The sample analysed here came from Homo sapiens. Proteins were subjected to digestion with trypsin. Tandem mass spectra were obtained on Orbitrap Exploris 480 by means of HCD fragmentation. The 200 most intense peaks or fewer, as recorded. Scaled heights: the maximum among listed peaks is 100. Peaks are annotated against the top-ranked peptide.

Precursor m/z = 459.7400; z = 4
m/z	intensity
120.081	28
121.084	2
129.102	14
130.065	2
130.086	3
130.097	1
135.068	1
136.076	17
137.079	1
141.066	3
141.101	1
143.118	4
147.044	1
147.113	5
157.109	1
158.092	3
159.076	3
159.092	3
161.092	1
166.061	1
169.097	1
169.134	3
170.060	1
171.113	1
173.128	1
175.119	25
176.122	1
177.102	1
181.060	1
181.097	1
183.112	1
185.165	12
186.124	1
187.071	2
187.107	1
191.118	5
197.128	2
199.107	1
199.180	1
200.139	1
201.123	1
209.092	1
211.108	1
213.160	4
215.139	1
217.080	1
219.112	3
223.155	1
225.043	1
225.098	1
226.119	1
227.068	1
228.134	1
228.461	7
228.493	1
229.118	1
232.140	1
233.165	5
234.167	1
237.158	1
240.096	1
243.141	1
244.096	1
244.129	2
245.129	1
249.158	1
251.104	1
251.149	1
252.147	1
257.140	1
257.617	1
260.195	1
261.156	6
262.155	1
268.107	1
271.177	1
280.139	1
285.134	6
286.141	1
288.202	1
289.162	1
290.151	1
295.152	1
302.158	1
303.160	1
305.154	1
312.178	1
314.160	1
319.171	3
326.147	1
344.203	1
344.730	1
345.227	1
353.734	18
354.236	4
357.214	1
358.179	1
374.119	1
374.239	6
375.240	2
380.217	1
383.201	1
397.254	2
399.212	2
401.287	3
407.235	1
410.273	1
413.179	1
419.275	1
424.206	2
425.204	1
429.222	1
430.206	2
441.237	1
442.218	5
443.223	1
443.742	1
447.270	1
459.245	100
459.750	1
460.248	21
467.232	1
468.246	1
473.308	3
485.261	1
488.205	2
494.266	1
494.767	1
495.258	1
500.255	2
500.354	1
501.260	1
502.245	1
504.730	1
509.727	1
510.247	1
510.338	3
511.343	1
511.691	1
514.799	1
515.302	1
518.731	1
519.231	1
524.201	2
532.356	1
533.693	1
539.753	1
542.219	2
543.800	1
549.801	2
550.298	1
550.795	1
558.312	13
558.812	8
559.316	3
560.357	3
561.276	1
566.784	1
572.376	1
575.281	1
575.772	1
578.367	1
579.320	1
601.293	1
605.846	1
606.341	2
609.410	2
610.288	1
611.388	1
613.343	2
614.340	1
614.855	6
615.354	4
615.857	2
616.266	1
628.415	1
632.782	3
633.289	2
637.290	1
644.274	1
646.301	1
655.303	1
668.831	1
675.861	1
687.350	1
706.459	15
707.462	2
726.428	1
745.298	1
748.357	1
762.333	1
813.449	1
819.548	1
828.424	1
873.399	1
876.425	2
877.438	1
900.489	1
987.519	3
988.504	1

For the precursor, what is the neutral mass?
That works out to 1834.931 Da: (m/z − 1.00728) × 4.

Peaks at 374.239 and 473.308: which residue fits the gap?
gap=99.069; residue=valine (V); residue mass=99.068

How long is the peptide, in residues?
Peptide length = 16 residues.

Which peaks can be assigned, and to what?
129.102 (y1-H2O) | 130.086 (y1-NH3) | 136.076 (imm Y) | 137.079 (imm Y isotope) | 147.113 (y1) | 159.076 (a2) | 187.071 (b2) | 237.158 (y4++) | 244.096 (b3) | 244.129 (y2-NH3) | 261.156 (y2) | 344.203 (y6++) | 357.214 (y3-NH3) | 374.239 (y3) | 375.240 (y3 isotope) | 473.308 (y4) | 509.727 (b9-H2O++) | 518.731 (b9++) | 519.231 (b9++ isotope) | 572.376 (y5) | 575.281 (b10++) | 632.782 (b11++) | 633.289 (b11++ isotope) | 745.298 (b7) | 873.399 (b8)

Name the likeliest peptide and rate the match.
GEGKDEEKYIDVVINK - 99%
Probable co-eluting peptide: AFAVSSSLITHSR (3+, m/z 459.25): 175.119 (y1) | 219.112 (b2) | 290.151 (b3) | 399.212 (y3) | 500.255 (y4) | 613.343 (y5) | 726.428 (y6) | 900.489 (y8) | 987.519 (y9)